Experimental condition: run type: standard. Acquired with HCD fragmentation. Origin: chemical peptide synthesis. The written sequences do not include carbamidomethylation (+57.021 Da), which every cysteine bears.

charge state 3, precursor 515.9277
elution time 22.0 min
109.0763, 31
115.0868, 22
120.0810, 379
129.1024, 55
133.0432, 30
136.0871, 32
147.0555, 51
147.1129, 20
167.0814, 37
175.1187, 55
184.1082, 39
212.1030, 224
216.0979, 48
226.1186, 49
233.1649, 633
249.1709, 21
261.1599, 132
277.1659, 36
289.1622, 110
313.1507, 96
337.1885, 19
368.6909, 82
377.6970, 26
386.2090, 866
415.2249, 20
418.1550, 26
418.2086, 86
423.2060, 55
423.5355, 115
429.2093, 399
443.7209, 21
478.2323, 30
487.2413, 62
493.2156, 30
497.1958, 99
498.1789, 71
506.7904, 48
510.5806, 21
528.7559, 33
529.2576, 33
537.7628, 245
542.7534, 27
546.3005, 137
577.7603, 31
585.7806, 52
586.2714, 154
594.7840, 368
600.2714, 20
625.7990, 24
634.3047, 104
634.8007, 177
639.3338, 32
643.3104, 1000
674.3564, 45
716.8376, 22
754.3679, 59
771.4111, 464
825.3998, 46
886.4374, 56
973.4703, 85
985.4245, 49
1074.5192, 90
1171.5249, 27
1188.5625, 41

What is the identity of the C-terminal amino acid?
Arginine (R).

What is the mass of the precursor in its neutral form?
M = (m/z − 1.00728) × 3 = 1544.761 Da.

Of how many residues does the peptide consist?
A total of 13 residues.

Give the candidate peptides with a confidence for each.
  LFPNTSDPQKENR	0.99

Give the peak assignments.
643.3104 (y11^2), 386.2090 (y6^2), 233.1649 (a2), 771.4111 (y6), 429.2093 (y11^3), 120.0810 (imm(F)), 594.7840 (y10^2), 537.7628 (y9^2), 212.1030 (int PN), 634.8007 (y11-NH3^2), 586.2714 (y10-NH3^2), 546.3005 (y4), 261.1599 (b2), 289.1622 (y2), 634.3047 (y11-H2O^2), 313.1507 (int PNT), 1074.5192 (y9), 418.2086 (y3), 973.4703 (y8), 487.2413 (y8^2), 886.4374 (y7), 175.1187 (y1), 585.7806 (y10-H2O^2), 226.1186 (int PQ), 216.0979 (int NT), 674.3564 (y5), 1188.5625 (y10), 184.1082 (int PN-CO), 529.2576 (y9-H2O^2 isotope), 528.7559 (y9-H2O^2), 478.2323 (y8-H2O^2), 1171.5249 (y10-NH3), 377.6970 (y6-NH3^2), 418.1550 (int NTSD), 716.8376 (y12^2), 443.7209 (y7^2)